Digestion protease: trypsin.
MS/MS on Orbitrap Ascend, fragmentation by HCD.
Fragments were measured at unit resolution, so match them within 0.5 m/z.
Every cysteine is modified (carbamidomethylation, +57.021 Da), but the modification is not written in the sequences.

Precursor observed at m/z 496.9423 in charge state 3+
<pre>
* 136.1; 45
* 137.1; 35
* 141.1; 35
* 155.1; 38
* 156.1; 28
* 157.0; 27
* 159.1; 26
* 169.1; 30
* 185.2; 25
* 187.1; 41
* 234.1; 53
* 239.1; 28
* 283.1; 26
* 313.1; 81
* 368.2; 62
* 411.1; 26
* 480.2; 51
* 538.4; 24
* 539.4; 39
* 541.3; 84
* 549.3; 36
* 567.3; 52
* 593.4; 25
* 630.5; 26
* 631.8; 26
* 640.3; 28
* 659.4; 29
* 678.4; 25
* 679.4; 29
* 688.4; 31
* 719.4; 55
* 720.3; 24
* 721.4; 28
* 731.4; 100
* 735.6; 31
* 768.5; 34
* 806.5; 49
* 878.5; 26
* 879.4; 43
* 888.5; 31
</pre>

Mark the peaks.
185.2 y1 +R(+10), 313.1 y2 +Q, 541.3 y4 +LD, 640.3 y5 +V, 768.5 y6 +Q, 688.4 y11++, 480.2 b4, 593.4 b5 +L, 721.4 b6 +Q, 878.5 y7-H2O, 679.4 y11-H2O++

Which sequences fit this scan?
LQHTLQQVLDQR(+10)
How sure: 99%

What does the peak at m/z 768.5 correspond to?
That peak, m/z 768.5, is y6: the last 6 residues (QVLDQR), charge 1+.

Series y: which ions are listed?
y1, y2, y4, y5, y6 and y11.